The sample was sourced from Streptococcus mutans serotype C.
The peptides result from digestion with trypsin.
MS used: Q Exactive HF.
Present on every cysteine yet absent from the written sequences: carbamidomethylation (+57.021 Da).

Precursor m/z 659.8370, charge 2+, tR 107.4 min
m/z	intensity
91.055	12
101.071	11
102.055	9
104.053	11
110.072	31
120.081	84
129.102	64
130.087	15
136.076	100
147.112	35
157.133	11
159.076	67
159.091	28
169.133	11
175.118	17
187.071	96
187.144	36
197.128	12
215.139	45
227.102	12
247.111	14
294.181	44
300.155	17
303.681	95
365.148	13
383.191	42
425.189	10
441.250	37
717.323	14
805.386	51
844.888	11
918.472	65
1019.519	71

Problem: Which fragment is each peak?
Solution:
147.11 → y1+ +K
294.18 → y2+ +F
441.25 → y3+ +F
805.39 → y6+ +SNY
918.47 → y7+ +L
1019.52 → y8+ +T
187.07 → b2+ +DA
300.16 → b3+ +L
129.10 → y1-H2O+
130.09 → y1-NH3+
383.19 → b4-H2O+
159.08 → a2+
187.14 → int(LT-CO)
197.13 → int(LT-H2O)
215.14 → int(LT)
365.15 → int(SNY)
120.08 → Imm-F
136.08 → Imm-Y

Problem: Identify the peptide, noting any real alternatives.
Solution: {"DALTLSNYFFK": "99%"}